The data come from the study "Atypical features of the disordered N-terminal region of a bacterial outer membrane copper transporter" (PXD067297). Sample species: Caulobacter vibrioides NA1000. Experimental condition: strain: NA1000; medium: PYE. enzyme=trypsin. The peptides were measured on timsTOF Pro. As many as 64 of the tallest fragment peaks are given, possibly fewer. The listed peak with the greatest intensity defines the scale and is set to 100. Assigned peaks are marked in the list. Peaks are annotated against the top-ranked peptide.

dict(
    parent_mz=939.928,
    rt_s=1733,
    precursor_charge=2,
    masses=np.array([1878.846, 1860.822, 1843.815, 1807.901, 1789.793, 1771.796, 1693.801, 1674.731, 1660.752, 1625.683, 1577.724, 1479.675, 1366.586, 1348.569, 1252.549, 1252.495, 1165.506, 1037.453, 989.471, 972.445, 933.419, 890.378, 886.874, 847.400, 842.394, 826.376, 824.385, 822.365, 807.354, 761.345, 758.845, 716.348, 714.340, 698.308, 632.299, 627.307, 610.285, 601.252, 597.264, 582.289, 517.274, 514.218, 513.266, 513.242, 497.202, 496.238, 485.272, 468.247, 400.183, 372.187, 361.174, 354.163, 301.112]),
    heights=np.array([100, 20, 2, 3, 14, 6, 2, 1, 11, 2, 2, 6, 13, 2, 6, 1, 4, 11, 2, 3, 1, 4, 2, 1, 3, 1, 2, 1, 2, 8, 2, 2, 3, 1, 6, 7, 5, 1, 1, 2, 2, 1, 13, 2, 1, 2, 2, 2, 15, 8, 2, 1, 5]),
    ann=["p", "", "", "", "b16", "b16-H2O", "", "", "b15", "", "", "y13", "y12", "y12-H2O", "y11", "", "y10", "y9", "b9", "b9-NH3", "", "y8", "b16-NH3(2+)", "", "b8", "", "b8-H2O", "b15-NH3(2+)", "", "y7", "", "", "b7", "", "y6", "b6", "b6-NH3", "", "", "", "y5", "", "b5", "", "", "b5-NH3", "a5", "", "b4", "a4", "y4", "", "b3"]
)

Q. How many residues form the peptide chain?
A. Residue count: 17.

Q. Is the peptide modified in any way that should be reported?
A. No, nothing to report.

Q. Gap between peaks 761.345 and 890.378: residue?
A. Subtraction gives 129.033, which matches the residue mass of glutamate (E) (129.043).

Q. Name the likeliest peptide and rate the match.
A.
1. GENVINSQFEEDRAAEA: almost certain

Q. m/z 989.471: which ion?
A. Assignment for m/z 989.471: b9, i.e. the first 9 residues (GENVINSQF), charge 1+.